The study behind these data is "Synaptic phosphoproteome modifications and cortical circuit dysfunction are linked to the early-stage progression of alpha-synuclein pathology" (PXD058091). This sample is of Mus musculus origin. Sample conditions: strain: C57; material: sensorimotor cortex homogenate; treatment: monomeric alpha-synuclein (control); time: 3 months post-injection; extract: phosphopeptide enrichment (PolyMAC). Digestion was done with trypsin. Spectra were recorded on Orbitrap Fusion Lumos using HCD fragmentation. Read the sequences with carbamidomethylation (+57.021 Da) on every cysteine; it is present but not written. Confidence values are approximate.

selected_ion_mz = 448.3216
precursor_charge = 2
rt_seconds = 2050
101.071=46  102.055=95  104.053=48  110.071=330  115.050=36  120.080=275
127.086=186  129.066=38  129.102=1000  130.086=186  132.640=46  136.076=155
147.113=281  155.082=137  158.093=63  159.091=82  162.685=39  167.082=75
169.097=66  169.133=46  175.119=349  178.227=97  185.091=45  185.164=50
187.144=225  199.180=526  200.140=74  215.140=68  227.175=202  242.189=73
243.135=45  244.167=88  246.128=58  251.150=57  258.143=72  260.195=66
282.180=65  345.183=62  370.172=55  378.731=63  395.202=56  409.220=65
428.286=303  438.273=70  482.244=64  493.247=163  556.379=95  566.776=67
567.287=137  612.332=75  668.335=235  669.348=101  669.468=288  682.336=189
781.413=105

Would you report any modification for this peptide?
No.

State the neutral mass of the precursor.
894.629 Da. Working: subtract the proton mass 1.00728 from the m/z, then multiply by 2.

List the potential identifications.
LILKPAIK
ID confidence: confident

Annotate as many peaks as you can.
129.102 → y1-H2O
199.180 → a2
428.286 → y4
669.468 → y6
147.113 → y1
227.175 → b2
130.086 → y1-NH3
556.379 → y5
260.195 → y2
282.180 → int(PAI)

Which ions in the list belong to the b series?
b2.

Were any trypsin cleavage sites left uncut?
None.

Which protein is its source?
Microtubule-associated protein 2 (Map2, P20357), residues 1490 to 1497.